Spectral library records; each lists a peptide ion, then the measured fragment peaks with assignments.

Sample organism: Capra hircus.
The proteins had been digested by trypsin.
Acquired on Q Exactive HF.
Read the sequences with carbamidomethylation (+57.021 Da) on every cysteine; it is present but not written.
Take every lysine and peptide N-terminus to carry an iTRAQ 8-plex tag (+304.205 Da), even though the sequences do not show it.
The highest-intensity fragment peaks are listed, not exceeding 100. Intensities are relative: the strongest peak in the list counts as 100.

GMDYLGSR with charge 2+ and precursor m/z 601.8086
595.321;100.0 [y5]
898.408;95.4
608.298;83.8 [b3]
110.071;82.6
175.119;66.6 [y1]
201.182;65.9
136.076;57.3 [imm Y]
203.183;43.2
362.230;33.6 [b1]
771.356;30.0 [b4]
158.093;28.5 [y1-NH3]
163.112;27.4
147.110;25.7
159.105;24.7
302.147;24.7 [y3-NH3]
219.193;24.6
1060.508;24.4
304.096;23.1
205.190;22.6
145.102;21.4
1056.501;21.3
221.194;20.3
112.087;19.2 [imm R-NH3]
305.210;19.0
1062.521;16.4
323.219;16.0
141.093;15.1
165.118;15.1
153.108;14.8
245.126;14.4 [y2-NH3]
743.368;14.1 [a4]
1042.501;13.3
1054.510;13.3
451.315;13.1
432.257;13.1 [y4]
157.097;12.8
415.232;12.7 [y4-NH3]
710.352;12.6 [y6]
249.160;11.9
139.087;11.5
1038.495;10.9
493.269;10.5 [b2]
439.166;10.5
984.441;10.0
104.053;9.8 [imm M]
440.279;8.8
181.620;8.7
465.276;8.6 [a2]
319.174;8.5 [y3]
390.117;8.4
160.088;8.0
262.151;7.8 [y2]
251.103;7.5
1044.516;7.3
982.438;7.2
141.105;6.7
227.428;6.6
279.099;6.6
223.202;6.4
693.327;6.4 [y6-NH3]
841.400;6.2 [y7]
578.297;6.1 [y5-NH3]
880.390;6.1
277.154;6.1
149.117;6.0
127.087;5.9
882.396;5.7
856.449;5.6
388.112;5.5
147.059;5.5
276.770;5.4
1036.509;5.2
863.379;5.2
418.292;5.1
110.080;5.1
284.133;5.0
128.061;5.0
190.153;4.9
374.230;4.7
466.198;4.7
105.094;4.6
253.094;4.6
101.071;4.6
577.318;4.5 [y5-H2O]
560.280;4.5
376.246;4.4
884.453;4.3 [b5]
103.088;4.0
130.062;4.0
188.108;3.9
675.308;3.9
244.142;3.9 [y2-H2O]
143.109;3.8
159.091;3.8
508.330;3.7
145.062;3.7
153.507;3.6
143.103;3.6
267.205;3.5
144.542;3.5
Certainty: 0.99

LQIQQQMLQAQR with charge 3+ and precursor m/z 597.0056
110.071;100.0
418.293;78.0 [b1]
546.351;73.6 [b2]
101.071;70.7 [imm Q]
201.182;55.9
451.317;42.5
136.076;41.6
203.184;36.3
147.109;35.6
175.119;31.3 [y1]
305.208;31.1
153.108;29.8
219.192;28.4
323.217;28.4
221.195;27.6
615.359;26.5 [y5]
187.144;25.7
141.092;24.7
159.090;21.8
145.101;21.5
191.105;21.3
746.399;19.1 [y6]
102.055;18.0
163.112;17.9
205.191;17.8
240.097;16.8
659.440;16.7 [b3]
159.105;15.8
129.066;15.6
502.275;14.7 [y4]
374.217;14.5 [y3]
468.272;12.9
242.150;12.8
139.087;12.7
1002.512;12.6 [y8]
165.118;12.4
130.065;12.0
223.201;11.8
149.117;11.7
104.053;11.3 [imm M]
435.322;10.9
753.364;10.8
155.081;10.7
239.114;10.6
874.455;10.5 [y7]
434.250;10.5
257.125;9.9
614.380;9.7
169.134;9.5
875.471;9.5
440.275;9.1
420.236;8.8
518.352;8.8
129.102;8.7
227.426;8.7
649.344;8.7
157.097;8.5
131.119;8.2
215.140;8.0
197.129;7.9
369.257;7.9
304.224;7.9
857.434;7.6 [y7-NH3]
390.298;7.2 [a1]
286.154;7.0 [y2-NH3]
1003.541;6.9
787.499;6.8 [b4]
399.202;6.6
158.094;6.4 [y1-NH3]
143.107;6.4
337.699;6.3
159.077;6.0
273.679;6.0
200.102;5.9
373.193;5.9 [int. QML]
351.129;5.6
110.080;5.6
404.267;5.4
477.256;5.4
548.367;5.4
580.352;5.3
303.182;5.3 [y2]
209.649;5.2
163.096;5.2
181.618;5.1
351.698;5.1
485.248;5.0 [y4-NH3]
127.087;5.0
112.087;4.9 [imm R-NH3]
105.095;4.8
1131.567;4.8
233.133;4.7
807.494;4.7
253.093;4.7
146.093;4.7
232.111;4.7
103.089;4.6
985.491;4.5 [y8-NH3]
475.335;4.5
183.113;4.5
Certainty: 0.99

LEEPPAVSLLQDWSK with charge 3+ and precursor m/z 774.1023
548.366;100.0
676.378;12.5 [b3]
451.313;12.2 [y1]
223.201;9.4
205.190;8.2
221.195;6.9
203.184;6.2
149.116;6.0
305.208;5.8
219.193;5.8
439.255;5.0
147.110;5.0
139.087;5.0
201.182;5.0
524.345;4.7
552.340;4.7
661.451;4.0
941.522;3.6 [b6]
538.345;3.5 [y2]
547.336;3.5 [b2]
141.092;3.3
418.293;3.1 [b1]
554.346;2.8
280.166;2.7
530.357;2.7
441.262;2.6
443.269;2.6
387.219;2.4
227.176;2.4
1109.606;2.4 [b8-H2O]
526.352;2.2
556.354;2.2
411.260;2.2
724.427;2.2 [y3]
528.357;2.2
434.239;2.1
145.101;2.1
199.181;2.0
388.282;1.7
282.174;1.6
159.090;1.6 [imm W]
157.097;1.4
461.297;1.4
839.446;1.4 [y4]
413.267;1.4
284.181;1.3
756.523;1.3
197.092;1.3
1127.618;1.2 [b8]
266.149;1.2
143.107;1.1
648.381;1.1 [a3]
310.173;1.1
227.420;1.1
415.273;1.0
Certainty: 0.99

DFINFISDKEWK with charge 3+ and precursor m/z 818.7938
420.236;100.0 [b1]
201.183;82.8
794.432;59.5 [b4]
203.184;59.4
567.307;45.6 [b2]
205.191;41.1
219.192;41.1
147.109;34.0
221.194;33.0
451.313;31.6 [y1]
680.385;29.1 [b3]
941.500;27.4 [b5]
163.112;24.8
145.101;23.9
539.312;21.2 [a2]
637.398;19.5 [y2]
141.093;18.0
223.202;17.3
159.105;17.3
319.189;17.0
149.117;15.5
766.442;15.2 [y3]
913.502;12.9 [a5]
894.532;11.8
139.087;11.7
157.098;11.1
165.119;9.8
305.209;9.8 [tag ion]
999.476;9.4
1054.582;9.4 [b6]
1076.091;8.8
652.395;8.6 [a3]
748.434;8.4 [y3-H2O]
159.091;7.4 [imm W]
234.125;7.3
227.434;7.3
322.236;7.0
228.134;6.4 [int. IN]
263.102;6.3
375.204;6.2 [y3-NH3++]
599.874;6.0 [y4++]
187.125;5.9
136.076;5.9
261.162;5.8
909.492;5.7 [b10++]
1256.635;5.6 [b8]
133.061;5.5
188.109;5.3
110.071;5.2
186.150;5.0
235.110;4.9
303.177;4.6
419.229;4.4
143.109;4.1
Certainty: 0.99

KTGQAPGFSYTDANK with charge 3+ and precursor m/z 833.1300
512.321;100.0 [b4++]
201.183;75.2
547.840;53.3 [b5++]
203.184;52.4
219.193;45.8
498.324;45.4
147.109;37.3
1097.543;32.9
451.314;30.3 [y1]
533.842;28.9
636.397;27.8 [y3]
1023.632;27.2 [b4]
221.194;26.7
369.257;26.0 [b1++]
624.877;25.1 [b7++]
1094.673;24.3 [b5]
145.101;23.8
205.191;23.5
155.082;22.5
305.209;22.3 [tag ion]
852.470;21.8 [y5]
737.505;19.9 [b1]
136.076;19.7 [imm Y]
141.091;19.4
684.417;19.3
732.924;19.3 [b9-H2O++]
565.360;18.1 [y2]
143.111;16.5
223.201;16.4
751.429;15.3 [y4]
163.112;15.0
1066.681;15.0 [a5]
448.292;14.6 [b3++]
139.087;14.6
511.824;14.3
141.103;13.3
362.231;13.2
456.807;12.9
1020.502;12.5
1102.564;11.9 [y7]
380.241;11.8
805.457;11.8
159.103;11.4
698.406;11.3 [b8++]
149.117;11.3
790.475;10.9
371.172;10.1
719.430;9.9
127.087;9.5
1015.538;9.0 [y6]
741.928;8.9 [b9++]
302.152;8.7
419.781;8.6 [b2++]
995.644;8.5 [a4]
876.493;8.3
792.917;8.2
803.447;8.2
274.156;7.7
762.470;7.6
1403.720;7.4 [y10]
389.184;7.4
223.109;7.1
165.118;6.9
768.323;6.9
388.283;6.9
935.464;6.9
227.413;6.7
547.337;6.7
129.103;6.4
821.427;6.3
912.604;6.2
188.111;6.1
1178.621;6.0
1099.496;5.6
931.498;5.4 [b12++]
874.483;5.4
534.238;5.3
217.082;5.2
157.097;5.2
853.484;5.2
1306.655;5.1 [y9]
670.862;5.1
820.538;5.0 [b2-H2O]
801.432;4.9
727.933;4.9
251.104;4.9
1069.024;4.8
448.800;4.8
713.026;4.8
709.507;4.7 [a1]
1097.069;4.7
355.257;4.6
497.824;4.5
963.986;4.5
330.148;4.4
1088.560;4.4
376.244;4.2
524.242;4.2
922.493;4.2 [b12-H2O++]
276.215;4.2
Certainty: 0.99